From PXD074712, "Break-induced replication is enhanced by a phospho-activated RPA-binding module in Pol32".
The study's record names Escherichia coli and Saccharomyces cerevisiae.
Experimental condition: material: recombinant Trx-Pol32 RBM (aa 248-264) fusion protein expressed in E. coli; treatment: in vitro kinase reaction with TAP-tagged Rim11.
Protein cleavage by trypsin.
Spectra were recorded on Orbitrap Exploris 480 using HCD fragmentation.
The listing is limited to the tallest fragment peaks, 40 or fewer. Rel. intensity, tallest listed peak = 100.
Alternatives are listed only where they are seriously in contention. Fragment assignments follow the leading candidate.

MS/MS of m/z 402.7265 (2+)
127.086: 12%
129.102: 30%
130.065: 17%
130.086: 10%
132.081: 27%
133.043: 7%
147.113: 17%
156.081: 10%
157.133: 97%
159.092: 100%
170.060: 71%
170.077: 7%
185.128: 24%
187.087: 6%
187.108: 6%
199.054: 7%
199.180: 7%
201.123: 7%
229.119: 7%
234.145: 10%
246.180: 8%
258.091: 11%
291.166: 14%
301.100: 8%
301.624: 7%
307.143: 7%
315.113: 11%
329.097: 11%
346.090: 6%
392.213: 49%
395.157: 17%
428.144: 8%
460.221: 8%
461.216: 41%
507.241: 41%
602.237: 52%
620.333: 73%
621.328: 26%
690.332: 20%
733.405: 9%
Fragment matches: 129.10: y1-H2O, 130.09: y1-NH3, 147.11: y1, 157.13: a2, 185.13: b2, 234.15: y2, 291.17: y3, 392.21: y4, 507.24: y5, 620.33: y6, 733.41: y7
Top hit: ALIDTGSK
Estimated probability: 99%
Elemental formula: C34H61N9O13; Precursor mass error: -0.5 ppm; Matched intensity: 41%; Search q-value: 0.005; Observed mass: 803.438 Da; Peptide ends: one end was not made by the enzyme